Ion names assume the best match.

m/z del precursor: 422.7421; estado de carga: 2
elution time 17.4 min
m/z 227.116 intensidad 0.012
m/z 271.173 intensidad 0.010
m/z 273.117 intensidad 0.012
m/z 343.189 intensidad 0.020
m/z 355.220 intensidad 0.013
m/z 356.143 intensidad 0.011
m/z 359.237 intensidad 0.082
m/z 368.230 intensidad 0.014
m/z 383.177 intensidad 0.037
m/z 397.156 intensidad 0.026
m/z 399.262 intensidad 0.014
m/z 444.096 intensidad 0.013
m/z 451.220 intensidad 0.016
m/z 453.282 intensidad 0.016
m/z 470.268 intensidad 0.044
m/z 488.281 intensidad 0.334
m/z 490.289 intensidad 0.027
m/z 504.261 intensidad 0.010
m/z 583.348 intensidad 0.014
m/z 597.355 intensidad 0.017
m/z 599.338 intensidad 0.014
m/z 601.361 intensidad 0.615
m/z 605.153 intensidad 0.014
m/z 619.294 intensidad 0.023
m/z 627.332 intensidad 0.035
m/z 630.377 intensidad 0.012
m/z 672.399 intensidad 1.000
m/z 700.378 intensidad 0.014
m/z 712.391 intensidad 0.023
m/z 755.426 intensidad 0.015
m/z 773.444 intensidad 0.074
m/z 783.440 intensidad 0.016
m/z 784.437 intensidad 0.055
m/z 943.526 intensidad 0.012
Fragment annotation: 359.24 (y3), 488.28 (y4), 601.36 (y5), 672.40 (y6), 773.44 (y7), 271.17 (y2-NH3), 470.27 (y4-H2O), 583.35 (y5-H2O)
Top candidate: ATALEALR
Posterior probability: 99%
Other possibilities: -
Mods: none
Precursor error: -13.9 ppm
Explained intensity: 82%
Bond coverage: 5 of 7
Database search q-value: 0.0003
From protein: Ribosomal protein L10e/L16 domain-containing protein (PDIGIT_LOCUS8061, A0A9W4XRL9)
Neutral mass: 843.470 Da
Residues whose order the peaks leave open: A6-R8

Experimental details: Derived from Periconia digitata. Conditions of this sample: strain: Y3 (CNCM I-4278); material: mycelium. Enzyme used for proteolysis: trypsin. Instrument of acquisition: timsTOF Pro.